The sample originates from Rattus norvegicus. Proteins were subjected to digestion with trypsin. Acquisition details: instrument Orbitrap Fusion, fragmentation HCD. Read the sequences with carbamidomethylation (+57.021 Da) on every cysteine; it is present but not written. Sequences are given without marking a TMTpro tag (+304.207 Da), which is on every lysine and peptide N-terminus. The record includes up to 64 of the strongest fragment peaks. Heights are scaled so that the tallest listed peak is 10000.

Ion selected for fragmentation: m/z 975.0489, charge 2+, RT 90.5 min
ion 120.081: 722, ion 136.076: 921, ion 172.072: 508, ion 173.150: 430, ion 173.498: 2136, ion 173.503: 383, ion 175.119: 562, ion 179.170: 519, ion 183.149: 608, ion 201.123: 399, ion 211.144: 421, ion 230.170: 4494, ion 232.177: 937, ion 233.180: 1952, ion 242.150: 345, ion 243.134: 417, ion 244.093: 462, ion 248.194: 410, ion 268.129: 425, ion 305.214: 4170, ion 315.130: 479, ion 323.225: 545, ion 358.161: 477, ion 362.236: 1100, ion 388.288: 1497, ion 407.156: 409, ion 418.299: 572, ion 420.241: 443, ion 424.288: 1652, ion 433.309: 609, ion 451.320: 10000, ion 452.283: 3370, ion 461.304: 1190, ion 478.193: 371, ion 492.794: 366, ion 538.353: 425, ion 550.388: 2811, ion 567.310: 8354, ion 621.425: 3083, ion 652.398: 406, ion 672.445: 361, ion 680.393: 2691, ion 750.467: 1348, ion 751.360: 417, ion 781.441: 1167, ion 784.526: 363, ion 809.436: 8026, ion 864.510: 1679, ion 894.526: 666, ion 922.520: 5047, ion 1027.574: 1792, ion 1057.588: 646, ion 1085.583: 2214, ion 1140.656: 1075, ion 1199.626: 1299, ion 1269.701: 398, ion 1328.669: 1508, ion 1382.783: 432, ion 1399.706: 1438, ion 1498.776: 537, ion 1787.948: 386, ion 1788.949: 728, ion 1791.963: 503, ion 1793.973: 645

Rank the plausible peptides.
FDLELYNEAVK
Match probability: 99%

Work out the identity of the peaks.
451.32 -> y1; 550.39 -> y2; 621.43 -> y3; 750.47 -> y4; 864.51 -> y5; 1027.57 -> y6; 1140.66 -> y7; 1269.70 -> y8; 1382.78 -> y9; 452.28 -> b1; 567.31 -> b2; 680.39 -> b3; 809.44 -> b4; 922.52 -> b5; 1085.58 -> b6; 1199.63 -> b7; 1328.67 -> b8; 1399.71 -> b9; 1498.78 -> b10; 433.31 -> y1-H2O; 424.29 -> a1; 652.40 -> a3; 781.44 -> a4; 894.53 -> a5; 1057.59 -> a6; 243.13 -> int LE; 244.09 -> int NE; 315.13 -> int NEA; 358.16 -> int DLE; 407.16 -> int YNE; 478.19 -> int YNEA; 120.08 -> Imm-F; 136.08 -> Imm-Y; 305.21 -> cleaved tag

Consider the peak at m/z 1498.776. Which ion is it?
What appears at m/z 1498.776 is b10, namely the first 10 residues (FDLELYNEAV), charge 1+.

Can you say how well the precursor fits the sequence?
The computed m/z is 975.0474; the error is therefore +1.5 ppm.

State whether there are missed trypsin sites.
None present.